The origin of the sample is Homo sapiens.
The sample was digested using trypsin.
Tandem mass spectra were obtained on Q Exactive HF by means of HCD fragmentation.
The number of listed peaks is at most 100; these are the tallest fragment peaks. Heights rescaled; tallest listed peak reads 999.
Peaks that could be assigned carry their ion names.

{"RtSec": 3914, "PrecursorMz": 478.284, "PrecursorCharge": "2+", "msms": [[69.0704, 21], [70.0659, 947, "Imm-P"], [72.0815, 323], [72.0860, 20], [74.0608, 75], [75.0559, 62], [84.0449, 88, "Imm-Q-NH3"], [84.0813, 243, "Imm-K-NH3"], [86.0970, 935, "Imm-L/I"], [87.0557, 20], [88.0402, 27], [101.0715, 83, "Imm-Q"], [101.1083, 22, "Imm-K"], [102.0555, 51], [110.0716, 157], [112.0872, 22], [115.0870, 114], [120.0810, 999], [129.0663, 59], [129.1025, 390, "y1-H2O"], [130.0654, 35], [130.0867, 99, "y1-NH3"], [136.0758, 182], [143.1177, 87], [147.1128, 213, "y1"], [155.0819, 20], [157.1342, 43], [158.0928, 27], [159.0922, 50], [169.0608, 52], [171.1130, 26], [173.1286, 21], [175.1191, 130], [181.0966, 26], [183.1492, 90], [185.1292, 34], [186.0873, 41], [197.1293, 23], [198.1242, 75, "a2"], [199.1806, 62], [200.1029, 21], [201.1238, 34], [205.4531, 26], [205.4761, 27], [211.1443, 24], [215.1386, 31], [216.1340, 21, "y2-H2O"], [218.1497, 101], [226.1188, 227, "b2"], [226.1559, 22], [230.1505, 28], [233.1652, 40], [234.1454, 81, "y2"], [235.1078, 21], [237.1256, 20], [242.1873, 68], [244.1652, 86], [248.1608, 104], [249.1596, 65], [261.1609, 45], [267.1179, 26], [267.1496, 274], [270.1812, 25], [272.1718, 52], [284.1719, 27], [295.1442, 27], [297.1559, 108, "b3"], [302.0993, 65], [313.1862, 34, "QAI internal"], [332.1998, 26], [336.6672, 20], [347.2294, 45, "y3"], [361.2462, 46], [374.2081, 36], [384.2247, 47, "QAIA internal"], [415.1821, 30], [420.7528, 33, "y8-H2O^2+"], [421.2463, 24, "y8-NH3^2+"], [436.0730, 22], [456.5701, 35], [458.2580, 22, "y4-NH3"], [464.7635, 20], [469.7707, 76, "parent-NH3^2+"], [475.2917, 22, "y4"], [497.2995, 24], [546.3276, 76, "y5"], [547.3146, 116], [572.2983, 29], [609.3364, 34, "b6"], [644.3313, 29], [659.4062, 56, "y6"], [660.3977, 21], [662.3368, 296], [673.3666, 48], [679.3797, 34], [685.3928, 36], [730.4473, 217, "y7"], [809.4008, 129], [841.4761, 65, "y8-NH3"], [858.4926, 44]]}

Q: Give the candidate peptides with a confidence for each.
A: PQAIAQLSK
Assignment confidence: confident

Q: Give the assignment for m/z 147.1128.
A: The peak at m/z 147.1128 is assigned to y1, which represents the last residue (K), charge 1+.